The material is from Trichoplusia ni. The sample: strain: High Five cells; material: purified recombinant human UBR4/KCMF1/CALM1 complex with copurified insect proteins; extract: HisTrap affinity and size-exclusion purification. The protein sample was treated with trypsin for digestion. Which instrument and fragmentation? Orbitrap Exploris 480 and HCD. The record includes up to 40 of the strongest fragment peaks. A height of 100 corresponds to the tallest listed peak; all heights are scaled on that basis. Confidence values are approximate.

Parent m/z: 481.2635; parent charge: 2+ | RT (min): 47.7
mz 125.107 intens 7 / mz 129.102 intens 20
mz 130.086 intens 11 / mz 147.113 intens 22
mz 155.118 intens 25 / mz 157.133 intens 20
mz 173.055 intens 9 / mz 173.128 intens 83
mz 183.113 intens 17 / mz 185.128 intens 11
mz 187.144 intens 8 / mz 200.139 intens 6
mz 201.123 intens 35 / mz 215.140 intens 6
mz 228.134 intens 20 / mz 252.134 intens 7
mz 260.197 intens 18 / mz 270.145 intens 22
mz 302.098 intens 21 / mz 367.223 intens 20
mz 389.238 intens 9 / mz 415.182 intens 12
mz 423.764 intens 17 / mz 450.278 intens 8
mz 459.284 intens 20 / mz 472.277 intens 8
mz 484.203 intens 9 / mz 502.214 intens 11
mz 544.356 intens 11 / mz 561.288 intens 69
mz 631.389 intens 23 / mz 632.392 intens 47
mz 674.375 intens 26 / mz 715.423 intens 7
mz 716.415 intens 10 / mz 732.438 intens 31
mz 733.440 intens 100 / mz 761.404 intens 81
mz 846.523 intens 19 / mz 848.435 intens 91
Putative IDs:
#1 LSSIGDEIK (very high)
Elemental formula: C41H72N10O16; Mass error: -0.3 ppm; Bonds covered: 7 of 8; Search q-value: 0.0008; Source protein: Conserved oligomeric Golgi complex subunit 3 (LOC113496363, A0A7E5VSN1); Location: 152-160; Species: Trichoplusia ni; Measured neutral mass: 960.512 Da; Order not fixed by the main ion series: G5-D6
Fragment matches:
848.435 → y8+
173.128 → a2+
761.404 → y7+
561.288 → y5+
201.123 → b2+
674.375 → y6+
147.113 → y1+
270.145 → b3-H2O+
302.098 → int(GDE)
129.102 → y1-H2O+
260.197 → y2+
183.113 → b2-H2O+
415.182 → int(IGDE)
130.086 → y1-NH3+
389.238 → y3+
173.055 → int(GD)